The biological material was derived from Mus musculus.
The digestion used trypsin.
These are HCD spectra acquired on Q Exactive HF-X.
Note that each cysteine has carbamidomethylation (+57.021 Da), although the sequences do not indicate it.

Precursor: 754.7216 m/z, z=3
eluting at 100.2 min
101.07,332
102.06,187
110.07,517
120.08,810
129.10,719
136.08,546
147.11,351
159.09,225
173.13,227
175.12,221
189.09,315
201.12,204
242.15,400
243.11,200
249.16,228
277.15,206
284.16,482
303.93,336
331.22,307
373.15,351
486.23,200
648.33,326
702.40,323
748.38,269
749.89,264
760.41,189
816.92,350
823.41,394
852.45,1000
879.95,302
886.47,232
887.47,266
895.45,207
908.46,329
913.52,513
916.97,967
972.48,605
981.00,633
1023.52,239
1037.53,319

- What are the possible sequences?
  STLQEANDILNNLKDFDRR
Posterior probability: 0.99

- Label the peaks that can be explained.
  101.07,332 immonium Q
102.06,187 immonium E
110.07,517 unassigned
120.08,810 immonium F
129.10,719 unassigned
136.08,546 unassigned
147.11,351 unassigned
159.09,225 unassigned
173.13,227 unassigned
175.12,221 y_1
189.09,315 b_2
201.12,204 unassigned
242.15,400 int LQ
243.11,200 unassigned
249.16,228 unassigned
277.15,206 unassigned
284.16,482 b_3-H2O
303.93,336 unassigned
331.22,307 y_2
373.15,351 unassigned
486.23,200 unassigned
648.33,326 unassigned
702.40,323 y_11^2
748.38,269 unassigned
749.89,264 unassigned
760.41,189 unassigned
816.92,350 y_13^2
823.41,394 unassigned
852.45,1000 y_14^2
879.95,302 unassigned
886.47,232 unassigned
887.47,266 unassigned
895.45,207 unassigned
908.46,329 y_15-NH3^2
913.52,513 unassigned
916.97,967 y_15^2
972.48,605 unassigned
981.00,633 y_16^2
1023.52,239 unassigned
1037.53,319 y_17^2

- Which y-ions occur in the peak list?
  y1, y2, y11, y13, y14, y15, y16 and y17.

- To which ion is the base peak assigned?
  m/z 852.45 = y_14^2; the last 14 residues (ANDILNNLKDFDRR), charge 2+.

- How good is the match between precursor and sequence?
  Since the calculated m/z is 754.7206, the error works out to +1.3 ppm.